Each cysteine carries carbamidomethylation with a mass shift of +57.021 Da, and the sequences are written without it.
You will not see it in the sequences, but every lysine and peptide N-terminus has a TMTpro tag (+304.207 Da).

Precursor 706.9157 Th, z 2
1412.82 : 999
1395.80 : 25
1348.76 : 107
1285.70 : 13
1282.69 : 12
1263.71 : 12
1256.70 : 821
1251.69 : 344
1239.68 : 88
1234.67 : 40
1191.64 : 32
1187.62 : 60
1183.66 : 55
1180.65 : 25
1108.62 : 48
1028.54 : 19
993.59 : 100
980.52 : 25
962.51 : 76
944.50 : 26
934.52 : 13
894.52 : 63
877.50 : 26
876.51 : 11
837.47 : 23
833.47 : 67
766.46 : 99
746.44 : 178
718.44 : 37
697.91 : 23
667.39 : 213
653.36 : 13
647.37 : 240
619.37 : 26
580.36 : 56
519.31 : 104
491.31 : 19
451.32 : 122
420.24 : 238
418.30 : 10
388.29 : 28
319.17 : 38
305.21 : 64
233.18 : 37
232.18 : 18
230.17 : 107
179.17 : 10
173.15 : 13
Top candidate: DVQVSEK (99%)
Mods: only the fixed ones; Share of listed intensity explained: 58%; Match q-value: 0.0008; From protein: Cytosolic 5'-nucleotidase 1A (NT5C1A, A0A9F2WI45); Measured neutral mass: 1411.817 Da; Residues the ladder does not order: none
Explained peaks: 305.21 -> intact tag | 420.24 -> b1 | 451.32 -> y1 | 491.31 -> a2 | 519.31 -> b2 | 580.36 -> y2 | 619.37 -> a3 | 647.37 -> b3 | 667.39 -> y3 | 697.91 -> precursor-H2O++ | 718.44 -> a4 | 746.44 -> b4 | 766.46 -> y4 | 833.47 -> b5 | 876.51 -> y5-H2O | 877.50 -> y5-NH3 | 894.52 -> y5 | 934.52 -> a6 | 944.50 -> b6-H2O | 962.51 -> b6 | 993.59 -> y6 | 1412.82 -> precursor

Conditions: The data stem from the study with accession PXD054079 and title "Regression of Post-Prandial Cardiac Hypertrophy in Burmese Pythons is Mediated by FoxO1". Origin (species): Python bivittatus. Conditions of this sample: material: heart ventricle tissue; mixed: pooled feeding timepoints (TMT multiplex). Cleavage enzyme: trypsin. Spectrometer: Q Exactive HF-X. Where isotope peaks gave a fragment's charge, it was converted to its singly charged m/z.